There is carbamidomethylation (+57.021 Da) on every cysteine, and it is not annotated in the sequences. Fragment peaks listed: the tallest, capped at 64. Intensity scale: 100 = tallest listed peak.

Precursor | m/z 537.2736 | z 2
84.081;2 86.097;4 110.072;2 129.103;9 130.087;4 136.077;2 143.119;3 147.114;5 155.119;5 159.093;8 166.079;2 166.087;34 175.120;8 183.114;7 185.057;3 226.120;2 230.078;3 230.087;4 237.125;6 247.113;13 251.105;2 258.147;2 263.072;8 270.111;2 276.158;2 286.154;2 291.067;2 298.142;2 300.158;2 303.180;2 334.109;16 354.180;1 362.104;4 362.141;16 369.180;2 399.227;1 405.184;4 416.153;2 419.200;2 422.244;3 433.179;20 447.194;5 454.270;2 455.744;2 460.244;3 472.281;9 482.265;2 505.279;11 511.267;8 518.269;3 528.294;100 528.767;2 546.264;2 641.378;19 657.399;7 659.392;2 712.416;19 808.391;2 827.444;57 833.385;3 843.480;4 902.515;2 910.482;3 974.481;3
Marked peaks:
  528.294 y4
  827.444 y7
  433.179 b4
  641.378 y5
  712.416 y6
  362.141 b3
  334.109 internal M(+15.99)DA
  247.113 b2
  505.279 p-CH4SO 2+
  263.072 internal M(+15.99)D
  511.267 y4-NH3
  175.120 y1
  183.114 b2-CH4SO
  447.194 internal M(+15.99)DAI
  405.184 a4
  86.097 imm(L/I)
  974.481 y8
  910.482 y8-CH4SO
  518.269 a5
  298.142 b3-CH4SO
  369.180 b4-CH4SO
  482.265 b5-CH4SO
  286.154 y2-NH3
  226.120 internal PQ
  303.180 y2
  528.767 p-NH3 2+
  300.158 internal DAI
  546.264 b5
  354.180 internal PQQ
Best match: VM(+15.99)DAIPQQR
Confidence: almost certain, 99%
Alternatives: -
Molecular formula: C44H76N14O15S
Calculated mass: 1072.5335 Da
Mass error: -0.8 ppm
Share of listed intensity explained: 70%
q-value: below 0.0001
Stretches of unproven order: P6-Q7

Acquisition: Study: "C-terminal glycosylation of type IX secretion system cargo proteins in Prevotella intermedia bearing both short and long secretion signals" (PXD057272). Taxonomy: Prevotella intermedia ATCC 25611 = DSM 20706. The study characterises C-terminal glycosylation and signal cleavage of type IX secretion system cargo proteins in Prevotella intermedia, which carry short or long C-terminal signal domains. Membrane and outer membrane vesicle fractions were partially deglycosylated, separated by SDS-PAGE into gel segments and analysed by LC-MS/MS; culture fluid proteins below 10 kDa were analysed to locate cleavage sites. Cleaved with trypsin. Analysis was carried out on Orbitrap Fusion Lumos.